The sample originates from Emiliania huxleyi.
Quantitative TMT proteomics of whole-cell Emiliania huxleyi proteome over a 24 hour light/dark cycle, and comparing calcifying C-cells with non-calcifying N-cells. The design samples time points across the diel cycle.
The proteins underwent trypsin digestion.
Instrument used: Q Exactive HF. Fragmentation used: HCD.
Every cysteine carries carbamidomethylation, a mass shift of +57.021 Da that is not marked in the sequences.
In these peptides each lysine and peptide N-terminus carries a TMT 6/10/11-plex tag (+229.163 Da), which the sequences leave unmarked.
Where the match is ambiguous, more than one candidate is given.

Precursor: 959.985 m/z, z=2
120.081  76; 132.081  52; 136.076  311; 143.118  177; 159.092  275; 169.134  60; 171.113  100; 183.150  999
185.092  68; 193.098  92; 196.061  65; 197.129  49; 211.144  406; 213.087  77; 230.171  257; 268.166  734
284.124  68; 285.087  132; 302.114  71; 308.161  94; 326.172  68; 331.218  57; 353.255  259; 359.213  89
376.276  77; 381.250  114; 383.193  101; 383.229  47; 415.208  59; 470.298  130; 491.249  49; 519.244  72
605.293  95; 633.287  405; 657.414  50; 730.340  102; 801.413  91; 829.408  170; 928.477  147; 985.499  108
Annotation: y5 at 470.298, b1 +E at 359.213, b2 +C at 519.244, b3 +N at 633.287, b4 +P at 730.340, b5 +V at 829.408, b6 +V at 928.477, b7 +G at 985.499, a1 at 331.218, a2 at 491.249, a3 at 605.293, a5 at 801.413, PLG internal at 268.166, DPL internal at 326.172, PLGL internal at 381.250, DPLG internal at 383.193, immonium Y at 136.076, immonium W at 159.092, intact tag at 230.171
Best candidate: ECNPVVGYWDPLGLA 99%
Chemical formula: C85[13C]4H132N19[15N]O25S; Explained intensity: 52%; Bonds covered: 8 of 14; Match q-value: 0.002; Observed mass: 1917.955 Da; Residues whose order the peaks leave open: Y8-D10, P11-A15